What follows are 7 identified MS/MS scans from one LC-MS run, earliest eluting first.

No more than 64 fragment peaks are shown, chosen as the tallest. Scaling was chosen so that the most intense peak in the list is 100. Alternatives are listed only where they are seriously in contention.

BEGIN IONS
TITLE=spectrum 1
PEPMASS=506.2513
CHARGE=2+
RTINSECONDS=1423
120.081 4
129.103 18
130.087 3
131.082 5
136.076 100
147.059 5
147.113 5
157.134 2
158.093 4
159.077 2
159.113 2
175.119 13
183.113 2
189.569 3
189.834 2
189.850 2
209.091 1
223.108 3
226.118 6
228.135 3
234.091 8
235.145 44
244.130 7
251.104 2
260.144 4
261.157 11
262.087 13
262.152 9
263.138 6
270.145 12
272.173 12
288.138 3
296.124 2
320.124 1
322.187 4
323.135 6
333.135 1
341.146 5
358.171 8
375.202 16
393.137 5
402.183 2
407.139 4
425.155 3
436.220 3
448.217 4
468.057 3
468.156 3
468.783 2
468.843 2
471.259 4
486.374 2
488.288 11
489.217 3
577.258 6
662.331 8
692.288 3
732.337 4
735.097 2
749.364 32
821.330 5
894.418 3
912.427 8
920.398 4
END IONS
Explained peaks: y1 (147.113), y2 (261.157), y3 (375.202), y4 (488.288), y5 (662.331), y6 (749.364), y7 (912.427), b2 (263.138), y1-H2O (129.103), y1-NH3 (130.087), y2-NH3 (244.130), y3-NH3 (358.171), y4-NH3 (471.259), y6-NH3 (732.337), y7-H2O (894.418), a2 (235.145), internal YS-CO (223.108), internal LN (228.135), internal SC[+71.0371]-CO (234.091), internal YS (251.104), internal C[+71.0371]L-CO (260.144), internal SC[+71.0371] (262.087), internal C[+71.0371]L (288.138), internal C[+71.0371]LN (402.183), internal SC[+71.0371]LN (489.217), immonium Y (136.076)
Plausible peptides:
1. VYSC[+71.0371]LNNK: 90%
Precursor neutral mass: 1010.488 Da

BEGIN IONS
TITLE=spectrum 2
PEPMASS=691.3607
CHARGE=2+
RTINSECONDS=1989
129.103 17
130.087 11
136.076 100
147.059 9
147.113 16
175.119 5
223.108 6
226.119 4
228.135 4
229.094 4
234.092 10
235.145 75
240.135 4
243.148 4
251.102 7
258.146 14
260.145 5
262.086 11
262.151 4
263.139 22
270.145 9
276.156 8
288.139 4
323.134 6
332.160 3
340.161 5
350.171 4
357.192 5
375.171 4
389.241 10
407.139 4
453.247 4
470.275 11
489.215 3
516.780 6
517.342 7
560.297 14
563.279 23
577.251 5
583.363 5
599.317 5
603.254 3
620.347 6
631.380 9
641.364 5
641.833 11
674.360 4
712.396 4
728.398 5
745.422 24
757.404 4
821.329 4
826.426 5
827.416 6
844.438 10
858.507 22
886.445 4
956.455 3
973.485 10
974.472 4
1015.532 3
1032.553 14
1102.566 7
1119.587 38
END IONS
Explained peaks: y1 (147.113), y2 (276.156), y3 (389.241), y5 (631.380), y6 (745.422), y7 (858.507), y8 (1032.553), y8(2+) (516.780), y9 (1119.587), y9(2+) (560.297), y10(2+) (641.833), b2 (263.139), b3 (350.171), y1-H2O (129.103), y1-NH3 (130.087), y2-H2O (258.146), y6-NH3 (728.398), y8-NH3 (1015.532), y9-NH3 (1102.566), b3-H2O (332.160), a2 (235.145), internal YS-CO (223.108), internal LN (228.135), internal NN (229.094), internal SC[+71.0371]-CO (234.092), internal NK (243.148), internal YS (251.102), internal C[+71.0371]L-CO (260.145), internal SC[+71.0371] (262.086), internal C[+71.0371]L (288.139), internal NNK (357.192), internal SC[+71.0371]L (375.171), internal LNNK (470.275), internal SC[+71.0371]LN (489.215), immonium Y (136.076)
Plausible peptides:
1. VYSC[+71.0371]LNNKLEK: 90%
Precursor neutral mass: 1380.707 Da

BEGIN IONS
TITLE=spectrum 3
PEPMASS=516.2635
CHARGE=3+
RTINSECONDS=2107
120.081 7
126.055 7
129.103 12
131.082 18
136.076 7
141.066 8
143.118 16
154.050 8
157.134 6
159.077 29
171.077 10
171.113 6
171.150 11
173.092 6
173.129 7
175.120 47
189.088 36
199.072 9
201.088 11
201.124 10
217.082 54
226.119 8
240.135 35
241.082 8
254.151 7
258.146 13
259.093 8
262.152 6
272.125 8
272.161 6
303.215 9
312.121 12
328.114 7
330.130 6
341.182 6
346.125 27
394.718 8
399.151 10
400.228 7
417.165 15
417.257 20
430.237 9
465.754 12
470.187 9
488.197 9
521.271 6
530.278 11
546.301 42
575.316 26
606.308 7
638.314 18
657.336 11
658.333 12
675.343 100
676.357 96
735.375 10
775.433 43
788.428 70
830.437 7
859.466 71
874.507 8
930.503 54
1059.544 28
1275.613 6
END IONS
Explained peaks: y1 (175.120), y2 (303.215), y3 (417.257), y4 (546.301), y5 (675.343), y6 (788.428), y6(2+) (394.718), y7 (859.466), y7(2+) (430.237), y8 (930.503), y8(2+) (465.754), y9 (1059.544), y9(2+) (530.278), y11 (1275.613), y11(2+) (638.314), b2 (159.077), b3 (272.161), y3-NH3 (400.228), y5-H2O (657.336), y9-H2O(2+) (521.271), b2-H2O (141.066), b3-H2O (254.151), b4-H2O (341.182), a2 (131.082), internal GI-CO (143.118), internal GI (171.113), internal EA-CO (173.092), internal IS-CO (173.129), internal SE-CO (189.088), internal SE-H2O (199.072), internal EA (201.088), internal IS (201.124), internal SE (217.082), internal EE-H2O (241.082), internal EE (259.093), internal EAA (272.125), internal EEA-H2O (312.121), internal SEE-H2O (328.114), internal EEA (330.130), internal SEE (346.125), internal SEEA (417.165)
Plausible peptides:
1. TGISEEAAIEENKR: 99%
Precursor neutral mass: 1545.769 Da
Residues the ladder does not order: T1-G2, S4-E5
Probable second peptide in the scan: GTVVTGTLER, 2+, precursor 516.79. Ions: b3 (258.146), y5 (575.316), y7 (775.433), y8 (874.507)

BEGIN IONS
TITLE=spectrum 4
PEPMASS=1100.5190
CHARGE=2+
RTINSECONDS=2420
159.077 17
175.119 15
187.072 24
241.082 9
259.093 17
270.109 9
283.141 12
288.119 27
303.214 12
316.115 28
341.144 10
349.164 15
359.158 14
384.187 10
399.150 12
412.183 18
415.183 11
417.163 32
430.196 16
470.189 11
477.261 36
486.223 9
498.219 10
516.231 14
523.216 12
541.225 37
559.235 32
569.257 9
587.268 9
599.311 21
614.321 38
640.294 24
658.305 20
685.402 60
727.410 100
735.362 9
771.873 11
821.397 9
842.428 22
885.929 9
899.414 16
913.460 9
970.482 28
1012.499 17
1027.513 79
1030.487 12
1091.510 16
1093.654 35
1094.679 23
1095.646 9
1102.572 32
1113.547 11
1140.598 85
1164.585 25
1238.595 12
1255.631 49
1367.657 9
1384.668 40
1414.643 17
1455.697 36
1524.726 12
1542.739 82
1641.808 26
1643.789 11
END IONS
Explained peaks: y2 (303.214), y3 (477.261), y4 (614.321), y5 (727.410), y6 (842.428), y7 (913.460), y8 (970.482), y9 (1027.513), y10 (1140.598), y11 (1255.631), y12 (1384.668), y13 (1455.697), y14 (1542.739), y14(2+) (771.873), y15 (1641.808), y15(2+) (821.397), y16(2+) (885.929), b5 (430.196), b6 (559.235), b7 (658.305), y11-NH3 (1238.595), y12-NH3 (1367.657), y14-H2O (1524.726), b4-H2O (283.141), b5-H2O (412.183), b6-H2O (541.225), b7-H2O (640.294), parent-H2O(2+) (1091.510), internal TG (159.077), internal GE (187.072), internal EE-H2O (241.082), internal EE (259.093), internal TGE-H2O (270.109), internal TGE (288.119), internal GEE (316.115), internal ATGE (359.158), internal GEEV (415.183), internal TGEE (417.163)
Plausible peptides:
1. AATGEEVSAEDLGGADLHC[+71.0371]RK: 90%
Precursor neutral mass: 2199.023 Da

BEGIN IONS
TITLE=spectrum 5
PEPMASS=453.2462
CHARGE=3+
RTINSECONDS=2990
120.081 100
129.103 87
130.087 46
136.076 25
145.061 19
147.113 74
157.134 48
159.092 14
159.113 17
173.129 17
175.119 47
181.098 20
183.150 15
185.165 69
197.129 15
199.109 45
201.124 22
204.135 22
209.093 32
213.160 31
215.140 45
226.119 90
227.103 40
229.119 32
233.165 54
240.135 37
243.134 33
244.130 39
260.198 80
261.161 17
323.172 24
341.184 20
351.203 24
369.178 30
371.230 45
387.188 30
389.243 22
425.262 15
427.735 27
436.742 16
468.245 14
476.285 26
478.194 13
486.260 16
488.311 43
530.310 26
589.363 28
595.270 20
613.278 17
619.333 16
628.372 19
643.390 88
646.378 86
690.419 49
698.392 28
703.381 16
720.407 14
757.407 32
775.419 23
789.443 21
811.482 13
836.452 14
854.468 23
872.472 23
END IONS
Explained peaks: y1 (147.113), y2 (260.198), y3 (389.243), y4 (488.311), y5 (589.363), y6 (646.378), y7 (775.419), y8 (872.472), y8(2+) (436.742), b2 (145.061), b3 (244.130), b5 (486.260), y1-H2O (129.103), y1-NH3 (130.087), y3-H2O (371.230), y6-H2O (628.372), y7-H2O (757.407), y8-H2O (854.468), y8-H2O(2+) (427.735), b3-H2O (226.119), b5-H2O (468.245), internal EGTV (387.188)
Plausible peptides:
1. GSVLEPEGTVEIK: 99%
Precursor neutral mass: 1356.717 Da
Residues the ladder does not order: G1-S2, L4-E5

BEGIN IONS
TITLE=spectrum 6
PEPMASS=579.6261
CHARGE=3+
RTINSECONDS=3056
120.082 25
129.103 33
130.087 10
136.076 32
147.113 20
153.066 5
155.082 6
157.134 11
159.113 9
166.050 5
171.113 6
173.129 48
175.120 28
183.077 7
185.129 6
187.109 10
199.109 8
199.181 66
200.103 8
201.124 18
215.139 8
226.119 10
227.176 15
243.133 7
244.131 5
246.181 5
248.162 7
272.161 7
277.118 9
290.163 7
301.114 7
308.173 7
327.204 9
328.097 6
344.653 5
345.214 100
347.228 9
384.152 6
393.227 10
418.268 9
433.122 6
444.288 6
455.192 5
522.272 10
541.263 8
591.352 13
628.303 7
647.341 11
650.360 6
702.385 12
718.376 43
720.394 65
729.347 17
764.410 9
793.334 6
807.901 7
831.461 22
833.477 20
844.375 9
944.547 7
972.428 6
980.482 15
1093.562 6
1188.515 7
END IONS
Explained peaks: y1 (147.113), y2 (246.181), y3 (347.228), y4 (418.268), y6 (647.341), y7 (718.376), y8 (831.461), y9 (944.547), b2 (187.109), b3 (244.131), y1-H2O (129.103), y1-NH3 (130.087), y4-NH3(2+) (201.124), b3-H2O (226.119), a2 (159.113), internal ATV (272.161), internal AND (301.114)
Plausible peptides:
1. VSGVEC[+71.0371]M[+15.9949]IIANDATVK: 90%
Precursor neutral mass: 1735.856 Da

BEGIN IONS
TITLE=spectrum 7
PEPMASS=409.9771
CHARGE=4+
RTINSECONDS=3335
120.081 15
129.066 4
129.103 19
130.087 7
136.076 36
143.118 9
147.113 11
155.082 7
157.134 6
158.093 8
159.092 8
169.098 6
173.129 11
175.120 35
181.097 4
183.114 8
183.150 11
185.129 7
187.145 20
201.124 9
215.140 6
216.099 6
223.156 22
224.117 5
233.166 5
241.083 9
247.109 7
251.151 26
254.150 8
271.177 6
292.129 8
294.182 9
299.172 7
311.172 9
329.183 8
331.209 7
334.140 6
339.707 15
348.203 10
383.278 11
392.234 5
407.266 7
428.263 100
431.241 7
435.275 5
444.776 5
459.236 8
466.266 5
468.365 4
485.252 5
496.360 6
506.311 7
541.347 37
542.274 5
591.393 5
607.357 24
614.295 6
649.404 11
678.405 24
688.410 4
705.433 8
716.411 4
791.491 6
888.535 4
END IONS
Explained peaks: y1 (175.120), y3 (331.209), y4 (428.263), y5 (541.347), y5(2+) (271.177), y6 (678.405), y6(2+) (339.707), y7 (791.491), y8 (888.535), y8(2+) (444.776), b2 (201.124), b3 (329.183), y1-NH3 (158.093), b2-H2O (183.114), b3-H2O (311.172), a2 (173.129), internal PG (155.082), internal SQ (216.099), internal LH-CO (223.156), internal LH (251.151), internal PGV (254.150), internal QY (292.129), internal PLH (348.203), immonium Y (136.076)
Plausible peptides:
1. LSQYQEPLHLPGVR: 99%
Precursor neutral mass: 1635.879 Da
Residues the ladder does not order: L1-S2, Y4-E6, G12-V13

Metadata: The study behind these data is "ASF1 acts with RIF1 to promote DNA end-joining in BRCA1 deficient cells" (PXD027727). Origin (species): Homo sapiens. Streptavidin then S-protein tandem affinity purification from NETN lysates; SDS-PAGE, Coomassie bands excised, in-gel trypsin digestion; nano RP-HPLC 5-35% acetonitrile gradient; Q Exactive HF positive mode DDA; Mascot search. The proteins underwent trypsin digestion. The peptide ions were fragmented by HCD; the mass spectrometer was Q Exactive HF.